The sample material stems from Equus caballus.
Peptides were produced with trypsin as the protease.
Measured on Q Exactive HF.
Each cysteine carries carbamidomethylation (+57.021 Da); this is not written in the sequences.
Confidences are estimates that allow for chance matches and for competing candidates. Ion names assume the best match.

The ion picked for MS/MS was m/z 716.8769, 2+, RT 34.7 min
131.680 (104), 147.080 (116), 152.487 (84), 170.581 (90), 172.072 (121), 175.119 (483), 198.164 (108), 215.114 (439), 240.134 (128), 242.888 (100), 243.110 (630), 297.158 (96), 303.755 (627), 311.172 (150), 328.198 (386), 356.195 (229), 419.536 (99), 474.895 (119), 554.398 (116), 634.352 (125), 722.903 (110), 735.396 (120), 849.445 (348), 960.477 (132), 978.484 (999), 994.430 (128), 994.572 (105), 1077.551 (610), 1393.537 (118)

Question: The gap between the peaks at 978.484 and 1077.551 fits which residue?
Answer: The two peaks differ by 99.067; this matches valine (V), residue mass 99.068.

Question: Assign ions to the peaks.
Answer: y1 = 175.119, y6 = 634.352, y7 = 735.396, y8 = 849.445, y9 = 978.484, y10 = 1077.551, b3 = 172.072, b4 = 243.110, b5 = 356.195, y9-H2O = 960.477, a4 = 215.114, a5 = 328.198

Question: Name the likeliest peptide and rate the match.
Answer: GGGALVENTTTGISR
Conf.: confident, 99%